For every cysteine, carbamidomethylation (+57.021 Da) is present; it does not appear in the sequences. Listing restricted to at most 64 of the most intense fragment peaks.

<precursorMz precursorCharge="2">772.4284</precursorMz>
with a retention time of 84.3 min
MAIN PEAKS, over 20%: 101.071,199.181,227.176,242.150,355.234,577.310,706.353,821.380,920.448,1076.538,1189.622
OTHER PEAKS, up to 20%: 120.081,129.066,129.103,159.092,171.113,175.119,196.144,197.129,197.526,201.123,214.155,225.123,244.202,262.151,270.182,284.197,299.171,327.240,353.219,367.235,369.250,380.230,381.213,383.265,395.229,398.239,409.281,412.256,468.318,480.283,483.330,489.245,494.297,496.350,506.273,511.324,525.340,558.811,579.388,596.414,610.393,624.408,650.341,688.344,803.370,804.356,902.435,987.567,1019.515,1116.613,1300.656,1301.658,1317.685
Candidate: ILQIGVVN(+0.98)EAPFSR
Confidence: 99%
Modified residues: deamidation on N8; Calculated mass: 1542.8406 Da; Bond coverage: 11 of 13; Protein's organism: Homo sapiens; Precursor neutral mass: 1542.842 Da; Order not fixed by the main ion series: P11-F12
Fragment annotation:
- immonium Q, 101.071
- immonium F, 120.081
- int IG, 171.113
- y1, 175.119
- a2, 199.181
- int LQ-CO, 214.155
- b2, 227.176
- int LQ, 242.150
- y2, 262.151
- int IGV, 270.182
- int QIG, 299.171
- a3, 327.240
- b3, 355.234
- int IGVV, 369.250
- int QIGV, 398.239
- int LQIG, 412.256
- b4, 468.318
- y4-NH3, 489.245
- y4, 506.273
- b5, 525.340
- y5, 577.310
- a6, 596.414
- b6, 624.408
- y12-H2O²⁺, 650.341
- y6-H2O, 688.344
- y6, 706.353
- y7-H2O, 803.370
- y7-NH3, 804.356
- y7, 821.380
- y8-H2O, 902.435
- y8, 920.448
- y9, 1019.515
- y10, 1076.538
- y11, 1189.622
- y12-NH3, 1300.656
- y12-NH3 isotope, 1301.658
- y12, 1317.685

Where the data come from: Species sampled: Homo sapiens. Recorded for this sample: material: saliva; clinical group: healthy; fraction: 1. The method of fragmentation was HCD.